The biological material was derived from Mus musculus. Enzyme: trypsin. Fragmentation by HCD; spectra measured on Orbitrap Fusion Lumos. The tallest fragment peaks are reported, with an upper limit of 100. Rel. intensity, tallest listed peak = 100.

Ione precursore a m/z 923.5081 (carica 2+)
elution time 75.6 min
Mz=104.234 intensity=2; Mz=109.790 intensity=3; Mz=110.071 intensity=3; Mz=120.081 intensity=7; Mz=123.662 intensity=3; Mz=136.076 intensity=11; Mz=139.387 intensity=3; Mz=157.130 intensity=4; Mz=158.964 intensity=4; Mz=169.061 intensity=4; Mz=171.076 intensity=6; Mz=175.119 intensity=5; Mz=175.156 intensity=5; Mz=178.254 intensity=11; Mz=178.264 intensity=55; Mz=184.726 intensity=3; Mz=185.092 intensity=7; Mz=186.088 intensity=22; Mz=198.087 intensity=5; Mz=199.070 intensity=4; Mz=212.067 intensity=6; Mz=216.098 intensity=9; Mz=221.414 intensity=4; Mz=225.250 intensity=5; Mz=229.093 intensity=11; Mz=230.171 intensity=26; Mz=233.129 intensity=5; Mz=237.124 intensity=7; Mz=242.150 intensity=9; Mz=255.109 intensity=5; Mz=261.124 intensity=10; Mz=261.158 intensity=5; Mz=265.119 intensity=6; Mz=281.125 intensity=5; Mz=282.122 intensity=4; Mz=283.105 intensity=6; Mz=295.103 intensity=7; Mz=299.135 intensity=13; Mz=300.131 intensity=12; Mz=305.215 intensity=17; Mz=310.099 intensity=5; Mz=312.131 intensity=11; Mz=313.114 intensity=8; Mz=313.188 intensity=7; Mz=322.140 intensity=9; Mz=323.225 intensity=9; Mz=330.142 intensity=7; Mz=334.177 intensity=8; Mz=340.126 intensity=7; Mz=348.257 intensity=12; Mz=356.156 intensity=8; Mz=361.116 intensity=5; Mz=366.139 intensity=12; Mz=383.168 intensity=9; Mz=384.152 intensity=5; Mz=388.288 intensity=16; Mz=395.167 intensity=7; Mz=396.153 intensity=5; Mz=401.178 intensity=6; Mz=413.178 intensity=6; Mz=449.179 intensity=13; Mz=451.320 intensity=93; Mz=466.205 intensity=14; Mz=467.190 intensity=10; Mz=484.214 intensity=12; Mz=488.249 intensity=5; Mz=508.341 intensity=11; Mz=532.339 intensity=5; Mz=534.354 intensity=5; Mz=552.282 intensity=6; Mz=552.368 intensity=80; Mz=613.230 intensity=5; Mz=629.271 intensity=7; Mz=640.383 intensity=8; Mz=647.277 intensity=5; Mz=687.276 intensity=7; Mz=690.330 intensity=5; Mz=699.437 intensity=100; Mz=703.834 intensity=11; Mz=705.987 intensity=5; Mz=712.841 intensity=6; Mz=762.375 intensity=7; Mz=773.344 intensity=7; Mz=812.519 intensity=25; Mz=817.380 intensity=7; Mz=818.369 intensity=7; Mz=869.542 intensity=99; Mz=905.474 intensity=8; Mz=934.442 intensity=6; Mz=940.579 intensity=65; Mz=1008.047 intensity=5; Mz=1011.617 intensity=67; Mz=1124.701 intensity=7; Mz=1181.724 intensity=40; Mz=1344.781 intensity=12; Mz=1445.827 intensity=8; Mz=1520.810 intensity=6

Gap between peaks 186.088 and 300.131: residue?
Gap: 114.043 | Match: asparagine (N) | Residue mass: 114.043

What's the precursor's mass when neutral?
1845.002 Da, obtained as 2 × (m/z − 1.00728).

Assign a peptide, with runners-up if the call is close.
ANNTTYGLAAGLFTK[+304.2071]
Certainty: almost certain, 99%

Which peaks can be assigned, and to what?
120.081: immonium F | 136.076: immonium Y | 169.061: b2-NH3 | 186.088: b2 | 198.087: internal-NT-H2O | 216.098: internal-NT | 229.093: internal-NN | 237.124: internal-TY-CO | 242.150: internal-GLA | 261.158: internal-LF | 265.119: internal-TY | 282.122: b3-H2O | 283.105: b3-NH3 | 300.131: b3 | 305.215: cleaved tag | 312.131: internal-NNT-H2O | 313.188: internal-GLAA | 322.140: internal-TYG | 330.142: internal-NNT | 334.177: internal-YGL | 383.168: b4-H2O | 384.152: b4-NH3 | 401.178: b4 | 451.320: y1 | 484.214: b5-H2O | 534.354: y2-H2O | 552.368: y2 | 647.277: b6-H2O | 699.437: y3 | 812.519: y4 | 817.380: b8-H2O | 818.369: b8-NH3 | 869.542: y5 | 940.579: y6 | 1011.617: y7 | 1124.701: y8 | 1181.724: y9 | 1344.781: y10 | 1445.827: y11

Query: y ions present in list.
y1, y2, y3, y4, y5, y6, y7, y8, y9, y10 and y11.

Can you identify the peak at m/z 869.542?
The ion y5 accounts for m/z 869.542: the last 5 residues (GLFTK), charge 1+.

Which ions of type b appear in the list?
b2, b3 and b4.

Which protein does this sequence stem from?
Aldehyde dehydrogenase 1A1 (Aldh1a1, P24549), residues 421 to 435.